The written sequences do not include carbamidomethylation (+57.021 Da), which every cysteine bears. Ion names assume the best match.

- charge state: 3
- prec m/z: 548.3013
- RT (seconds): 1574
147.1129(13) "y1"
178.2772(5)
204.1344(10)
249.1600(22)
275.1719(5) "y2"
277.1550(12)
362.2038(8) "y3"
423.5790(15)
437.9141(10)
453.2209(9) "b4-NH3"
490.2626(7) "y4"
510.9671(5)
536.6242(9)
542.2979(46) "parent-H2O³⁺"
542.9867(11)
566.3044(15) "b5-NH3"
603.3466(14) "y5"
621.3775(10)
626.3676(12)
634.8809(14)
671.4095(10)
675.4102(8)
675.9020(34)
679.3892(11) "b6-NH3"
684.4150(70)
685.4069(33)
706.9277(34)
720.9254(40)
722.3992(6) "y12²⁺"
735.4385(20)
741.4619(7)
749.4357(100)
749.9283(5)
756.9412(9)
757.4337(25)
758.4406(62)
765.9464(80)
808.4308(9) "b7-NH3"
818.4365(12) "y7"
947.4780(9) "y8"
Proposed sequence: QANRLLESQLQSQK
Match confidence: 0.99
Next best: none
Modified residues: none
Mass error: +1.4 ppm
Precursor neutral mass: 1641.882 Da
Residues the ladder does not order: Q1-A2, N3-L6, S8-Q9

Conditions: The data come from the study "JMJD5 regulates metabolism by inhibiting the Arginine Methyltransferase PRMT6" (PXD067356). The study covers Homo sapiens and Mus musculus. Sample details: genotype: JMJD5 wild type. The proteins underwent trypsin digestion. Precursors were fragmented using HCD; instrument: Orbitrap Fusion Lumos.